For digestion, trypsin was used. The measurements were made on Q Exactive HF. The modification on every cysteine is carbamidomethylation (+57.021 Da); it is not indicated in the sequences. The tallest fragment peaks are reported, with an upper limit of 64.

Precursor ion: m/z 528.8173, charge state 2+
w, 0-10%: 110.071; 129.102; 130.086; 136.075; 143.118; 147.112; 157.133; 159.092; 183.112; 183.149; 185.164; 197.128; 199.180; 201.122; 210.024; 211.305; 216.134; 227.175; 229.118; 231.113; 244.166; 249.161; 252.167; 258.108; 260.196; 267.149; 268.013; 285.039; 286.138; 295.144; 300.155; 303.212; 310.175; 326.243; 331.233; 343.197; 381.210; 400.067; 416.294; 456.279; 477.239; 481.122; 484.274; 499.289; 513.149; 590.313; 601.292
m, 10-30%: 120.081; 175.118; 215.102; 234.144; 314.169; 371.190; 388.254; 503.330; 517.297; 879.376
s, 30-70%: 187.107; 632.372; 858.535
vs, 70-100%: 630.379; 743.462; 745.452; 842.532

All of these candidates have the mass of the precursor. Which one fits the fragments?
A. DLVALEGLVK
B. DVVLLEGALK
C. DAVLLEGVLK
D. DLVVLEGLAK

Select B (DVVLLEGALK).

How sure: near certain, 99%
Fragment ions:
129.102 y1-H2O
130.086 y1-NH3
147.112 y1
187.107 a2
199.180 int. LL-CO
215.102 b2
227.175 int. LL
258.108 int. EGA
260.196 y2
300.155 int. LEG
314.169 b3
326.243 int. VLL
331.233 y3
371.190 int. LEGA
388.254 y4
499.289 y5-H2O
517.297 y5
630.379 y6
743.462 y7
842.532 y8